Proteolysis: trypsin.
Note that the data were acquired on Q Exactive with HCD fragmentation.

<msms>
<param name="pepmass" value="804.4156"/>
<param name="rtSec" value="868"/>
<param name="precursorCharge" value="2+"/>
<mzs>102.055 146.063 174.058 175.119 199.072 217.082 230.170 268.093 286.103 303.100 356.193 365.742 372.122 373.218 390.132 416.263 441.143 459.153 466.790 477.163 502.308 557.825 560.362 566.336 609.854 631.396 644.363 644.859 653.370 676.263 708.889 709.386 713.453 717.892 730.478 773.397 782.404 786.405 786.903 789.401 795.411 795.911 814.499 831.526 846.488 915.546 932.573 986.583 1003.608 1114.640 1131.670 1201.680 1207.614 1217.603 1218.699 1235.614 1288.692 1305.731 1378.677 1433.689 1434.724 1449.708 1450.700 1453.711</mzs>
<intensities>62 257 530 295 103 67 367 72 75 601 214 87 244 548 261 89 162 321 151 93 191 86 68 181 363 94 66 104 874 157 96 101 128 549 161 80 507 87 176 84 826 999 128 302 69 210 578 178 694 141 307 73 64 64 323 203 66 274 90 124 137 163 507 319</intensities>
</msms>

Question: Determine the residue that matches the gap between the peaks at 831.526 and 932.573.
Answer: The gap comes to 101.047. The residue that fits is threonine (T), residue mass 101.048.

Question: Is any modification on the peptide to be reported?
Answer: Yes, report acetylation on the N-terminus and a TMT 6/10/11-plex tag on K9.

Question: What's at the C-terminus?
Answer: Arginine, symbol R.

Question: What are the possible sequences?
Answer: (+42.01)-MESSQATTK(+229.16)PTR
Confidence: 0.99

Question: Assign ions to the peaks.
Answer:
imm(E): 102.055
a1: 146.063
b1: 174.058
y1: 175.119
int(ES-H2O): 199.072
int(ES): 217.082
intact tag: 230.170
b2: 303.100
y3-NH3: 356.193
b3-H2O: 372.122
y3: 373.218
b3: 390.132
b4-H2O: 459.153
y6++: 466.790
b4: 477.163
y7++: 502.308
y8-NH3++: 557.825
int(TTK(+229.16)): 560.362
y8++: 566.336
y9++: 609.854
int(ATTK(+229.16)): 631.396
y10-H2O++: 644.363
y10-NH3++: 644.859
y10++: 653.370
b6: 676.263
y11-H2O++: 708.889
y11-H2O++ isotope: 709.386
y4-NH3: 713.453
y11++: 717.892
y4: 730.478
precursor-H2O++: 795.411
precursor-H2O++ isotope: 795.911
y5-NH3: 814.499
y5: 831.526
y6-NH3: 915.546
y6: 932.573
y7-NH3: 986.583
y7: 1003.608
y8-NH3: 1114.640
y8: 1131.670
y9-NH3: 1201.680
a9: 1207.614
b9-H2O: 1217.603
y9: 1218.699
b9: 1235.614
y10: 1305.731

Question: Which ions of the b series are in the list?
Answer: b1, b2, b3, b4, b6 and b9.

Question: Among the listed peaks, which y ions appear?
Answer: y1, y3, y4, y5, y6, y7, y8, y9, y10 and y11.

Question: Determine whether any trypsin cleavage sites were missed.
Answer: The peptide contains none.

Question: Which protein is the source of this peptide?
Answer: Probable histone H2A.5 (At5g27670, Q94F49), residues 1 to 12.